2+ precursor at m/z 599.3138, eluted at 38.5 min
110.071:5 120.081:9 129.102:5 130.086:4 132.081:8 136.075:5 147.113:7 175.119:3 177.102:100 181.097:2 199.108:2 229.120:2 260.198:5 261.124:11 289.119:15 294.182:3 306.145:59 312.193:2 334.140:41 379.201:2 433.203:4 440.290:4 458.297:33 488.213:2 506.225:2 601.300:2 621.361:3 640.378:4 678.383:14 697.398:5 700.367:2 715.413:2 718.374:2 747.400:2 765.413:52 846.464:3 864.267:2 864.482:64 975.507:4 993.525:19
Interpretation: [+57.0215]-FEVSGYPTIK
ID confidence: 80%
Other candidates: other [20%]
Neutral mass: 1196.613 Da
What each peak is: 120.081 [imm F], 129.102 [y1-18], 130.086 [y1-17], 136.075 [imm Y], 147.113 [y1], 177.102 [a1], 181.097 [int(PT-18)], 199.108 [int(PT)], 229.120 [int(EV)], 260.198 [y2], 261.124 [int(YP)], 294.182 [int(PTI-18)], 306.145 [a2], 312.193 [int(PTI)], 334.140 [b2], 440.290 [y4-18], 458.297 [y4], 621.361 [y5], 678.383 [y6], 747.400 [y7-18], 765.413 [y7], 846.464 [y8-18], 864.482 [y8], 975.507 [y9-18], 993.525 [y9]

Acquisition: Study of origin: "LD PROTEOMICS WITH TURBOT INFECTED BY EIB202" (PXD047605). Organism of origin: Scophthalmus maximus. Recorded for this sample: material: liver lipid droplets; time: 48 hours post-injection; treatment: PBS injection (control). The digest was prepared with trypsin. Fragmentation: HCD; instrument: Q Exactive HF.